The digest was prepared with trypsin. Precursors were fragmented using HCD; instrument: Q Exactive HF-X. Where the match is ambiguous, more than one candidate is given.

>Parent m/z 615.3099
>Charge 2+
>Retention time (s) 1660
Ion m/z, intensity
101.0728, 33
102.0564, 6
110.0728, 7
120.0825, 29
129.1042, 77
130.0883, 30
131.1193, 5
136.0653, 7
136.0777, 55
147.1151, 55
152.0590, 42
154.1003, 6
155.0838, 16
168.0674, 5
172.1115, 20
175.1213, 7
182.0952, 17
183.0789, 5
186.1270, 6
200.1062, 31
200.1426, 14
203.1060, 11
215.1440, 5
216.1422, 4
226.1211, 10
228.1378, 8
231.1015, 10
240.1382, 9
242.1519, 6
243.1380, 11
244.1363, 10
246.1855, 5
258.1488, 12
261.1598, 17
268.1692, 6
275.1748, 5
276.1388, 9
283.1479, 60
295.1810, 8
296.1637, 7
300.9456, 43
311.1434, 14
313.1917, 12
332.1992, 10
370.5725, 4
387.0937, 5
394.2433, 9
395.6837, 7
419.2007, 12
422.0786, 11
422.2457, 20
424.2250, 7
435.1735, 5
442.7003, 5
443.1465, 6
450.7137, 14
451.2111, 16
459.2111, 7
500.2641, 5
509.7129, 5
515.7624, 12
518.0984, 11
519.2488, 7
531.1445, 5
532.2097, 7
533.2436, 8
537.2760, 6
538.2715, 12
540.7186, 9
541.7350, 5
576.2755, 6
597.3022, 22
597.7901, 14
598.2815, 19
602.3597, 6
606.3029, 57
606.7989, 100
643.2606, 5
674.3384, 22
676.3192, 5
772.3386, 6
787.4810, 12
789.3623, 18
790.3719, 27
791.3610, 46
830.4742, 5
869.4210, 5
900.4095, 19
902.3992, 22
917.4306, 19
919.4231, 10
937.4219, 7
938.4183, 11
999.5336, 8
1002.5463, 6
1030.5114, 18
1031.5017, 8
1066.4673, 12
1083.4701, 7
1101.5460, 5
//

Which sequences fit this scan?
QAIQDHDFQK - 99%

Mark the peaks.
* 147.1151 = y(1)
* 275.1748 = y(2)
* 422.2457 = y(3)
* 537.2760 = y(4)
* 674.3384 = y(5)
* 789.3623 = y(6)
* 917.4306 = y(7)
* 459.2111 = y(7)^2+
* 1030.5114 = y(8)
* 515.7624 = y(8)^2+
* 1101.5460 = y(9)
* 200.1062 = b(2)
* 313.1917 = b(3)
* 129.1042 = y(1)-18
* 130.0883 = y(1)-17
* 258.1488 = y(2)-17
* 772.3386 = y(6)-17
* 900.4095 = y(7)-17
* 182.0952 = b(2)-18
* 183.0789 = b(2)-17
* 295.1810 = b(3)-18
* 296.1637 = b(3)-17
* 424.2250 = b(4)-17
* 538.2715 = b(5)-18
* 676.3192 = b(6)-17
* 395.6837 = b(7)-18^2+
* 937.4219 = b(8)-18
* 938.4183 = b(8)-17
* 1066.4673 = b(9)-17
* 533.2436 = b(9)-18^2+
* 101.0728 = a(1)
* 172.1115 = a(2)
* 606.3029 = precursor-18^2+
* 606.7989 = precursor-17^2+
* 110.0728 = H immonium
* 120.0825 = F immonium

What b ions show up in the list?
b2 and b3.

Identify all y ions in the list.
y1, y2, y3, y4, y5, y6, y7, y8 and y9.